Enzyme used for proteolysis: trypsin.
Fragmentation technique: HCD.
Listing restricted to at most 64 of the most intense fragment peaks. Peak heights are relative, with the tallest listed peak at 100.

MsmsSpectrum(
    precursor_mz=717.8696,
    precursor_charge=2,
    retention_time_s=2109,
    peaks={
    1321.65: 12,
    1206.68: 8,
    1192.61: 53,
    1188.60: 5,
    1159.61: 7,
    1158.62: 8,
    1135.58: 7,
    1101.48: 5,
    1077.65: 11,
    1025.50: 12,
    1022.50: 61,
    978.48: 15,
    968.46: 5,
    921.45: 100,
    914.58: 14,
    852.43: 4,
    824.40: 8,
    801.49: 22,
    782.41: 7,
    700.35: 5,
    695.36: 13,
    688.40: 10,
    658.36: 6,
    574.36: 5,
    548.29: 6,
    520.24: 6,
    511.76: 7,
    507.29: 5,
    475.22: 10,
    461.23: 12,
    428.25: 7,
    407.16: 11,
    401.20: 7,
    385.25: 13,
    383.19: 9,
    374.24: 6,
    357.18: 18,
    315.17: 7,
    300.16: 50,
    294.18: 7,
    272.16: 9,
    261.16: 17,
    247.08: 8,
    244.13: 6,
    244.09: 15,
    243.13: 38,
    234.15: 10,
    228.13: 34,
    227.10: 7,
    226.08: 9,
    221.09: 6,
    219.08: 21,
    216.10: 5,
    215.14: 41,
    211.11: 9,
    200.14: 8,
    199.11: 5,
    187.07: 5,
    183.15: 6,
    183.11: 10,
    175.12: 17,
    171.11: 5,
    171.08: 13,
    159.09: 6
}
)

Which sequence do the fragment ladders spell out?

From precursor m/z 717.8696 and charge 2+, the neutral mass comes to 1433.725 Da.

Reading the y ions from the C-terminus, with water plus a proton (19.018) as the start:
y1 175.12: +156.10 = R
y? 548.29: +373.17 = a stretch of undetermined residues
y? 695.36: +147.07 = F
y? 824.40: +129.04 = E
y? 921.45: +97.05 = P
y? 1022.50: +101.05 = T
y? 1135.58: +113.08 = L/I
y? 1192.61: +57.03 = G
y? 1321.65: +129.04 = E
Last y -> MH+ (whole peptide): 113.08 = L/I

b ladder, starting at 1.007 for a proton, read from the N-terminus:
b2 243.13: +242.12 = a mass that would fit E + L/I, or K + N
b3 300.16: +57.03 = G

Sequence with mass gaps: LEGLTPEF[373.17 Da]R. Read L as L or I.

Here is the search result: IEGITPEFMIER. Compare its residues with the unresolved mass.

373.17 = MIE (calculated 373.167)
Whole peptide: calculated 1433.722 Da, measured 1433.725.

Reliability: confident
Interpreted peaks:
m/z 921.45: y7
m/z 1022.50: y8
m/z 1192.61: y10
m/z 300.16: b3
m/z 215.14: a2
m/z 243.13: b2
m/z 175.12: y1
m/z 695.36: y5
m/z 461.23: y7++
m/z 1321.65: y11
m/z 475.22: int(TPEF)
m/z 272.16: a3
m/z 824.40: y6
m/z 401.20: int(EGIT)
m/z 227.10: int(PE)
m/z 1135.58: y9
m/z 511.76: y8++
m/z 548.29: y4
m/z 187.07: int(EG)
m/z 199.11: int(TP)
m/z 171.11: int(GI)